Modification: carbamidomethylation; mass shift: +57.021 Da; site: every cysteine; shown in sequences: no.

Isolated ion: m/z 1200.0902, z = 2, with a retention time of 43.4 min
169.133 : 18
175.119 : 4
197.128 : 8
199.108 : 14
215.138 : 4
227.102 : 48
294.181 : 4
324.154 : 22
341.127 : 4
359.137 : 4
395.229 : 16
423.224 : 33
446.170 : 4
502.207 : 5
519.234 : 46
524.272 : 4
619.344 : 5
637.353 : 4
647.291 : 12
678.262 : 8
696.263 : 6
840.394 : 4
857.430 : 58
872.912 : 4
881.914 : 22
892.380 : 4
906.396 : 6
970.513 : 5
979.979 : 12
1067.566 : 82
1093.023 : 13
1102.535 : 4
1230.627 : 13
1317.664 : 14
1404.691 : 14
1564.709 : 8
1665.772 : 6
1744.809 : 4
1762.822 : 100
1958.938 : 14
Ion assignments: 175.119: y1 +R; 519.234: y4 +PCS; 647.291: y5 +Q; 857.430: y7 +PL; 970.513: y8 +L; 1067.566: y9 +P; 1230.627: y10 +Y; 1317.664: y11 +S; 1404.691: y12 +S; 1564.709: y13 +C; 1665.772: y14 +T; 1762.822: y15 +P; 881.914: y15^2; 1958.938: y17 +PV; 979.979: y17^2; 1093.023: y19^2 +PE; 215.138: b2 +LT; 637.353: b6; 502.207: y4-NH3; 840.394: y7-NH3; 1744.809: y15-H2O; 872.912: y15-H2O^2; 197.128: b2-H2O; 294.181: b3-H2O; 423.224: b4-H2O; 619.344: b6-H2O; 199.108: TP internal; 227.102: PE internal; 324.154: PEP internal; 341.127: PTC-H2O internal; 359.137: PTC internal; 395.229: PVPT internal; 446.170: PTCS internal; 696.263: PTCSSY internal
Suggested sequence: LTPEPVPTCSSYPLPLQPCSR
Confidence: confident, 99%
Calculated monoisotopic mass: 2398.1661 Da | Error: -0.1 ppm | Matched intensity: 93% | Bond coverage: 14 of 20

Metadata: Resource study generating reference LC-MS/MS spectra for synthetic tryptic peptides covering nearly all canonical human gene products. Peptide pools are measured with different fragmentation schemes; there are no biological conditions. Sample details: run type: standard. Precursors were fragmented using HCD. Source: synthetic peptides.